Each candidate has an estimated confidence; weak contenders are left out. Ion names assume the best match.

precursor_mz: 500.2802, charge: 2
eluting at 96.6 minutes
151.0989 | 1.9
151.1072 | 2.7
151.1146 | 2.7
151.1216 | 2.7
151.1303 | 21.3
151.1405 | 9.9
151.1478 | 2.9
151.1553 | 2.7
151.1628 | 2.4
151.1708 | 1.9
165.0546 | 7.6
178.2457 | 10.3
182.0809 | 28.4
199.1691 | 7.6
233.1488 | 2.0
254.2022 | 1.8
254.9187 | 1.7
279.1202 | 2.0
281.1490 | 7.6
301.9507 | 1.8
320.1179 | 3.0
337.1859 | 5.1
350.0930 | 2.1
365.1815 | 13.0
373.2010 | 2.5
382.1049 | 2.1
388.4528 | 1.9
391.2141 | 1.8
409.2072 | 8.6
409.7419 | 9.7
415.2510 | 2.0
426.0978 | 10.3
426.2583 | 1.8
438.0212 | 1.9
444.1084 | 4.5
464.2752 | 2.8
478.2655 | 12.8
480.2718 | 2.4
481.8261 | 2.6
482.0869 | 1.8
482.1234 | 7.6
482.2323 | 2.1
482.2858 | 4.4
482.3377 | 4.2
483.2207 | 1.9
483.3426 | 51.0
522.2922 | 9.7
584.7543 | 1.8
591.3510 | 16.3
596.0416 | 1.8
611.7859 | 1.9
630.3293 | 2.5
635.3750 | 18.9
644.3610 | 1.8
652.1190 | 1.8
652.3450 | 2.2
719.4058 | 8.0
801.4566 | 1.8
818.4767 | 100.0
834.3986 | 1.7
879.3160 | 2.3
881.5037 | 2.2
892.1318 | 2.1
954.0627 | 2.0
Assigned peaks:
- y1 +Y, 182.0809
- y2 +V, 281.1490
- y3 +Q, 409.2072
- y4 +I, 522.2922
- y5 +L, 635.3750
- b4, 365.1815
- b5 +L, 478.2655
- b6 +I, 591.3510
- b7 +Q, 719.4058
- b8 +V, 818.4767
- b8-NH3, 801.4566
- a4, 337.1859
Likeliest peptide: (pyro)-QPGVLIQVY
P(correct): 0.99
Monoisotopic mass: 998.5437 Da; Precursor error: +2.2 ppm; Matched intensity: 50%; Backbone bonds with an ion: 5 of 8; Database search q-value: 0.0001; Observed mass: 998.546 Da

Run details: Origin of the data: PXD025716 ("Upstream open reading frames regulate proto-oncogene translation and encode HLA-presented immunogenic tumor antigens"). The biological material was derived from Homo sapiens. Recorded for this sample: material: CD34-enriched hematopoietic progenitor cells from mobilized blood; clinical group: benign (no hematological malignancy); extract: HLA class I peptides (W6/32 immunoaffinity); method: nano-LC-MS/MS, Orbitrap Fusion Lumos, CID, positive. The experiment did not involve protease digestion of the sample. The experiment used CID for fragmentation.